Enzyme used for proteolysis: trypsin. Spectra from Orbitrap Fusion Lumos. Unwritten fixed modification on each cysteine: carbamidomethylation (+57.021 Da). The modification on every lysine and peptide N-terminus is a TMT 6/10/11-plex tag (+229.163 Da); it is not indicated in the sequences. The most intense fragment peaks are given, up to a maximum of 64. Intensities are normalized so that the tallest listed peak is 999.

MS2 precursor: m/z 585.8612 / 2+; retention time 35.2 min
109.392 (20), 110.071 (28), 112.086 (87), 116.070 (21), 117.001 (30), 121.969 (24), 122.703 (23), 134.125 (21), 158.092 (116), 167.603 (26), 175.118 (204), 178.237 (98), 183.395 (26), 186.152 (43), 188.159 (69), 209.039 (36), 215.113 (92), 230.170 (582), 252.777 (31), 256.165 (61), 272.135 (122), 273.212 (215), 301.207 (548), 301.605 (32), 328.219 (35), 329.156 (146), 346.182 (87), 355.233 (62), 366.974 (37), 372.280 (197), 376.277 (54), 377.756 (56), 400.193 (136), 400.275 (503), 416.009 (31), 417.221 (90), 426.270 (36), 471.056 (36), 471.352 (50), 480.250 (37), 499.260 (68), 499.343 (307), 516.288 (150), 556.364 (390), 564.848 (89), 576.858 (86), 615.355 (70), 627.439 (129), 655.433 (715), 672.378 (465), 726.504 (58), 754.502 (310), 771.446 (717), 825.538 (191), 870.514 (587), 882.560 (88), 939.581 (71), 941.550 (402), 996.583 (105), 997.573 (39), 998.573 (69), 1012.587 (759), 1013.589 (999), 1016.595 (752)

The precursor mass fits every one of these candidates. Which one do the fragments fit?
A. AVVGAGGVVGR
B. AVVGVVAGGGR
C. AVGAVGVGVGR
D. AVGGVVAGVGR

Choose B, AVVGVVAGGGR.

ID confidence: high
Assigned peaks: immonium R-NH3 (112.086), y1-NH3 (158.092), y1 (175.118), y2-NH3 (215.113), whole tag (230.170), int(VVG) (256.165), y3-NH3 (272.135), a1 (273.212), b1 (301.207), y4-NH3 (329.156), y4 (346.182), int(VVGV) (355.233), a2 (372.280), y5-NH3 (400.193), b2 (400.275), y5 (417.221), a3 (471.352), y6-NH3 (499.260), b3 (499.343), y6 (516.288), b4 (556.364), prec-H2O++ (576.858), y7 (615.355), a5 (627.439), b5 (655.433), y8 (672.378), a6 (726.504), b6 (754.502), y9 (771.446), b7 (825.538), y10 (870.514), b8 (882.560), b9 (939.581)